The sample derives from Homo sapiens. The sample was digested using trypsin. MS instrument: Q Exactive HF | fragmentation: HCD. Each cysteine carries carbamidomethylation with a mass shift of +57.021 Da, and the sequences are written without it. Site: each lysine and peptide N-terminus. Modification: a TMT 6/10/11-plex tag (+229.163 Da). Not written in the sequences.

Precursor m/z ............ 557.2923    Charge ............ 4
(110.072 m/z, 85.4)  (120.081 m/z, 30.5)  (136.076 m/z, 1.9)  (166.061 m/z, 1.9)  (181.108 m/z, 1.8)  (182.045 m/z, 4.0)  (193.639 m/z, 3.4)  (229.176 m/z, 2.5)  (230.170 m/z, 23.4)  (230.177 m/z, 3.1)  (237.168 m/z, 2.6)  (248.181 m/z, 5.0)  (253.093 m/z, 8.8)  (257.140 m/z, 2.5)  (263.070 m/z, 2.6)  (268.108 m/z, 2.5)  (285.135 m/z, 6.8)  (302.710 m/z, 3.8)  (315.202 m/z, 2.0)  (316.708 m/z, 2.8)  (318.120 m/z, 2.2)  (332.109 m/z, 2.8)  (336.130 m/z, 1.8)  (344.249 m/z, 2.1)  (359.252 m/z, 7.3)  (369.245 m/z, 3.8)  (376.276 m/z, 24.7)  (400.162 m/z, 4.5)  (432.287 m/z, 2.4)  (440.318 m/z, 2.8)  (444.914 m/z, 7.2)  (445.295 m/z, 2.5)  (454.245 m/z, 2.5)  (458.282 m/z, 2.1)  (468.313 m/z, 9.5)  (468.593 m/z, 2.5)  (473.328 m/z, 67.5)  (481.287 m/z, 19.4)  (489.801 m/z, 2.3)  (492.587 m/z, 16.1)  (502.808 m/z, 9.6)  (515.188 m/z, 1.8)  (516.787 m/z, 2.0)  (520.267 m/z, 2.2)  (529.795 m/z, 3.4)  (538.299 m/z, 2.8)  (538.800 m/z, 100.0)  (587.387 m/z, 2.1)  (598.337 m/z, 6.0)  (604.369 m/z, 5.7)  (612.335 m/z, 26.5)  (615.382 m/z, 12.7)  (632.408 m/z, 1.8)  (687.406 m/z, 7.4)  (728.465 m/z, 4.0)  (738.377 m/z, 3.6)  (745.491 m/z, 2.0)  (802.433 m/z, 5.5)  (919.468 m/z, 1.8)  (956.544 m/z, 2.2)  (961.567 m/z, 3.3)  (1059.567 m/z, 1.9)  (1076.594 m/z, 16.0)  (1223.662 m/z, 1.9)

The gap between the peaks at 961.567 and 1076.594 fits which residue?
Between the peaks lies a gap of 115.027, matching aspartate (D), for which the residue mass is 115.027.

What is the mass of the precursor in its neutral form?
Take the m/z, subtract 1.00728, multiply what remains by 4, and you get 2225.140 Da.

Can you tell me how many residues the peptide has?
It has 14 residues.

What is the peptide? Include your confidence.
- RVFITDDFHDM(ox)MPK	0.98

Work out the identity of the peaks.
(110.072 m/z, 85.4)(imm(H))  (120.081 m/z, 30.5)(imm(F))  (136.076 m/z, 1.9)(n/a)  (166.061 m/z, 1.9)(n/a)  (181.108 m/z, 1.8)(n/a)  (182.045 m/z, 4.0)(n/a)  (193.639 m/z, 3.4)(b1++)  (229.176 m/z, 2.5)(n/a)  (230.170 m/z, 23.4)(cleaved tag)  (230.177 m/z, 3.1)(n/a)  (237.168 m/z, 2.6)(y2++)  (248.181 m/z, 5.0)(n/a)  (253.093 m/z, 8.8)(internal HD)  (257.140 m/z, 2.5)(internal FH-CO)  (263.070 m/z, 2.6)(internal DM(ox))  (268.108 m/z, 2.5)(n/a)  (285.135 m/z, 6.8)(internal FH)  (302.710 m/z, 3.8)(n/a)  (315.202 m/z, 2.0)(n/a)  (316.708 m/z, 2.8)(b3++)  (318.120 m/z, 2.2)(n/a)  (332.109 m/z, 2.8)(internal TDD)  (336.130 m/z, 1.8)(n/a)  (344.249 m/z, 2.1)(n/a)  (359.252 m/z, 7.3)(y1-NH3+)  (369.245 m/z, 3.8)(n/a)  (376.276 m/z, 24.7)(y1+)  (400.162 m/z, 4.5)(internal DFH)  (432.287 m/z, 2.4)(n/a)  (440.318 m/z, 2.8)(n/a)  (444.914 m/z, 7.2)(n/a)  (445.295 m/z, 2.5)(n/a)  (454.245 m/z, 2.5)(b9+++)  (458.282 m/z, 2.1)(n/a)  (468.313 m/z, 9.5)(b2-NH3+)  (468.593 m/z, 2.5)(n/a)  (473.328 m/z, 67.5)(y2+)  (481.287 m/z, 19.4)(b6++)  (489.801 m/z, 2.3)(n/a)  (492.587 m/z, 16.1)(b10+++)  (502.808 m/z, 9.6)(n/a)  (515.188 m/z, 1.8)(internal DDFH)  (516.787 m/z, 2.0)(n/a)  (520.267 m/z, 2.2)(n/a)  (529.795 m/z, 3.4)(b7-H2O++)  (538.299 m/z, 2.8)(n/a)  (538.800 m/z, 100.0)(b7++)  (587.387 m/z, 2.1)(n/a)  (598.337 m/z, 6.0)(n/a)  (604.369 m/z, 5.7)(y3+)  (612.335 m/z, 26.5)(b8++)  (615.382 m/z, 12.7)(b3-NH3+)  (632.408 m/z, 1.8)(b3+)  (687.406 m/z, 7.4)(y4-CH4SO+)  (728.465 m/z, 4.0)(b4-NH3+)  (738.377 m/z, 3.6)(b10++)  (745.491 m/z, 2.0)(b4+)  (802.433 m/z, 5.5)(y5-CH4SO+)  (919.468 m/z, 1.8)(n/a)  (956.544 m/z, 2.2)(n/a)  (961.567 m/z, 3.3)(b6+)  (1059.567 m/z, 1.9)(b7-NH3+)  (1076.594 m/z, 16.0)(b7+)  (1223.662 m/z, 1.9)(b8+)

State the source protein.
Endoplasmin (HSP90B1, P14625), residues 415 to 428.

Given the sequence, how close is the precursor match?
That is an error of +1.0 ppm, since the calculated m/z is 557.2917.